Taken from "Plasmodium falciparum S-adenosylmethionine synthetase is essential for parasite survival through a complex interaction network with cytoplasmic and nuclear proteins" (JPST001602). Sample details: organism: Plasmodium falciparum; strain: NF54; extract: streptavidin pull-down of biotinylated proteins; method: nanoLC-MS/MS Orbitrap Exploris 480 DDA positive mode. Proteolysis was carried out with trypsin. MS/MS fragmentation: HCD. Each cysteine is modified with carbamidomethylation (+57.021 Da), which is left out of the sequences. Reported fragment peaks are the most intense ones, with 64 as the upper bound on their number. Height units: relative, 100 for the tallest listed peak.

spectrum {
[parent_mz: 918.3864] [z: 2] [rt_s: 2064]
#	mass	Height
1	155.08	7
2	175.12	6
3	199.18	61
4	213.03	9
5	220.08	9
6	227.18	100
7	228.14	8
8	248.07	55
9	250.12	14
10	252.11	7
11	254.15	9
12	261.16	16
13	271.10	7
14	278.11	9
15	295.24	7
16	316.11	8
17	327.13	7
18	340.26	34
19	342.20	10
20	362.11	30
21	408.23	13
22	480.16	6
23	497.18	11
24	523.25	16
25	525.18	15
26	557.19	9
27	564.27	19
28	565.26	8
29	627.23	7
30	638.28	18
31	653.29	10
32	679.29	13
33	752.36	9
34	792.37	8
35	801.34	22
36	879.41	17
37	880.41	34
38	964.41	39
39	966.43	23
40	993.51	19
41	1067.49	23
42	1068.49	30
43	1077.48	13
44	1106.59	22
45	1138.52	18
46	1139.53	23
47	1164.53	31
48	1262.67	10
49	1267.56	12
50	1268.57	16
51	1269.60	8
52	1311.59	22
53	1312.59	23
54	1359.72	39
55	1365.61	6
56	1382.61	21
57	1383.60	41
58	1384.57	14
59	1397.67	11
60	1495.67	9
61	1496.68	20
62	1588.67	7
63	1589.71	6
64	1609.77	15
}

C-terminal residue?
K (lysine).

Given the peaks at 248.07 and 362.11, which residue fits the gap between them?
Observed 114.04, residue mass 114.04, matched to asparagine (N).

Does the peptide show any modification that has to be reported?
No, none to report.

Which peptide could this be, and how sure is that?
SCNYFSIYYDDFNK, confident, 99%

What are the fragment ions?
m/z 248.07: b2
m/z 964.41: y7
m/z 1164.53: y9
m/z 362.11: b3
m/z 1312.59: y10 13C
m/z 801.34: y6
m/z 1311.59: y10
m/z 638.28: y5
m/z 523.25: y4
m/z 261.16: y2
m/z 525.18: b4
m/z 408.23: y3
m/z 1077.48: y8
m/z 497.18: a4
m/z 557.19: internal-YYDD
m/z 220.08: a2
Looks chimeric with: ILLLDEATSSLDSNSEK, 2+, precursor 917.97. Ions: b2 227.18, b3 340.26, y5 564.27, y6 679.29, y7 792.37, y8 879.41, y9 966.43, y10 1067.49, y11 1138.52, y12 1267.56, y14 1495.67